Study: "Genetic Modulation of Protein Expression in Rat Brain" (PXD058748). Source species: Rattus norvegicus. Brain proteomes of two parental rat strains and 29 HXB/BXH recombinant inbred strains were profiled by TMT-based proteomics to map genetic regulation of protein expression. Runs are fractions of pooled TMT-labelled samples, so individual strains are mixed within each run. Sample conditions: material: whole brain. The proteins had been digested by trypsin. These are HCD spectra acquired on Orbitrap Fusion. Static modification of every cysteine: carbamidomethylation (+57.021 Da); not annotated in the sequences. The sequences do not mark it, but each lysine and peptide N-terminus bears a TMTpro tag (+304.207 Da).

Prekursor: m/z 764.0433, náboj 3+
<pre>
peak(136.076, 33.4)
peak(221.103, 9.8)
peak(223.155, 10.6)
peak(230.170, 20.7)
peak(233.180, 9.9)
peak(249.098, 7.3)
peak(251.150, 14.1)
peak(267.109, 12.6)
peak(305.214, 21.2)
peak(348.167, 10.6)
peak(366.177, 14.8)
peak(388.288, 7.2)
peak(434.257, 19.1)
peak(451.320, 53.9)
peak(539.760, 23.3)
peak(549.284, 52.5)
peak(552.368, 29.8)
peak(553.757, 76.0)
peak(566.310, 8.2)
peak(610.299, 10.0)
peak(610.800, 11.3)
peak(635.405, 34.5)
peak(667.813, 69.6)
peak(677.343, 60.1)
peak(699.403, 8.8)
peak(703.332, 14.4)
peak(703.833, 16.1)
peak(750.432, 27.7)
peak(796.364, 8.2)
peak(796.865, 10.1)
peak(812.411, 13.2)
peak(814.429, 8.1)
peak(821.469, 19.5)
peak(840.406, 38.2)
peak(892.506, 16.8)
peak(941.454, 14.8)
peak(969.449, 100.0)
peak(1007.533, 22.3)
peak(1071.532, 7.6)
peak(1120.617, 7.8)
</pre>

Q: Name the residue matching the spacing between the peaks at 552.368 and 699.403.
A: Subtraction gives 147.035, which matches the residue mass of methionine (M) with oxidation (147.035).

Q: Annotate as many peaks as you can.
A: y1 451.320, y2 552.368, y3 699.403, y4 814.429, y7 1071.532, b1 434.257, b2 549.284, b3 677.343, b4 840.406, b5 969.449, b6++ 553.757, b7++ 610.299, b8++ 667.813, b9++ 703.332, b11++ 796.364, y3-CH4SO 635.405, y4-CH4SO 750.432, y5-CH4SO 821.469, y6-CH4SO 892.506, y7-CH4SO 1007.533, y8-CH4SO 1120.617, a4 812.411, a5 941.454, internal-HL-CO 223.155, internal-EH-H2O 249.098, internal-HL 251.150, internal-EH 267.109, internal-HLD 366.177, Imm-Y 136.076, tag ion 305.214, b7++ iso1 610.800, b9++ iso1 703.833, b11++ iso1 796.865

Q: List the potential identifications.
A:
1) EDQYEHLDAADM[Oxidation]TK	99%

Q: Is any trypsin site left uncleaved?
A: It has none.

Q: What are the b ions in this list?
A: b1, b2, b3, b4, b5, b6, b7, b8, b9 and b11.

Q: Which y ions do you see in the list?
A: y1, y2, y3, y4 and y7.

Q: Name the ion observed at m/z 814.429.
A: At m/z 814.429: y4, corresponding to the last 4 residues (DMTK), charge 1+.